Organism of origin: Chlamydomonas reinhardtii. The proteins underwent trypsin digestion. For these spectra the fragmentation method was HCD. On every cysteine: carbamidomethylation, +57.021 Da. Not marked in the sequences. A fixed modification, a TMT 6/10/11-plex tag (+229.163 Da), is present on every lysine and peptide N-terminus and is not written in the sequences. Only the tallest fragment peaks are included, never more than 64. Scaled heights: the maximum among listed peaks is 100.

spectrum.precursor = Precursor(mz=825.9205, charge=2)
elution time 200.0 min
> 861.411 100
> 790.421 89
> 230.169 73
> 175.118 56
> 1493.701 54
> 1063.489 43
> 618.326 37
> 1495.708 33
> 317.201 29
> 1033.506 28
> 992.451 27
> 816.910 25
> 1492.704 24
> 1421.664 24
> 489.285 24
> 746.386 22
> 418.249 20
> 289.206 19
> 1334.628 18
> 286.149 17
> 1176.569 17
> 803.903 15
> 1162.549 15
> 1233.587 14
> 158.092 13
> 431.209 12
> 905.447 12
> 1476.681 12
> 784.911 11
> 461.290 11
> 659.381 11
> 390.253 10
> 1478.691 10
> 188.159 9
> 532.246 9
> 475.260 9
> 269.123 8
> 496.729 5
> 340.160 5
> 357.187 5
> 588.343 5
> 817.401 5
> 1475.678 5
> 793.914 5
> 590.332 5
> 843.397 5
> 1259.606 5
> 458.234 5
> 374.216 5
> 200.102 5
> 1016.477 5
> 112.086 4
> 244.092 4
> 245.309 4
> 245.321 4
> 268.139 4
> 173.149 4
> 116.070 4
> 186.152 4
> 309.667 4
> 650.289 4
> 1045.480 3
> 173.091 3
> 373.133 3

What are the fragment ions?
imm R-NH3 at 112.086, y1-NH3 at 158.092, internal TA at 173.091, y1 at 175.118, internal AQ at 200.102, intact tag at 230.169, internal QD at 244.092, y2-NH3 at 286.149, a1 at 289.206, b1 at 317.201, y3-NH3 at 357.187, internal EQD at 373.133, y3 at 374.216, a2 at 390.253, b2 at 418.249, y4-NH3 at 458.234, a3 at 461.290, y4 at 475.260, b3 at 489.285, y5 at 588.343, a4 at 590.332, b4 at 618.326, y6 at 659.381, b5 at 746.386, y7 at 790.421, precursor-H2O++ at 816.910, precursor-NH3++ at 817.401, b6-H2O at 843.397, b6 at 861.411, y8 at 905.447, b7 at 992.451, y9-NH3 at 1016.477, y9 at 1033.506, b8-H2O at 1045.480, b8 at 1063.489, y10 at 1162.549, b9 at 1176.569, y11 at 1233.587, b10-H2O at 1259.606, y12 at 1334.628

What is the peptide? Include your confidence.
STAEQDMALTAQR, firm

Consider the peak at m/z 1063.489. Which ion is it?
m/z 1063.489 represents b8, namely the first 8 residues (STAEQDMA), charge 1+.

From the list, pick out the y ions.
y1, y3, y4, y5, y6, y7, y8, y9, y10, y11 and y12.

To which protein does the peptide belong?
Uncharacterized protein (CHLRE_01g025400v5, A0A2K3E6E5), residues 331 to 343.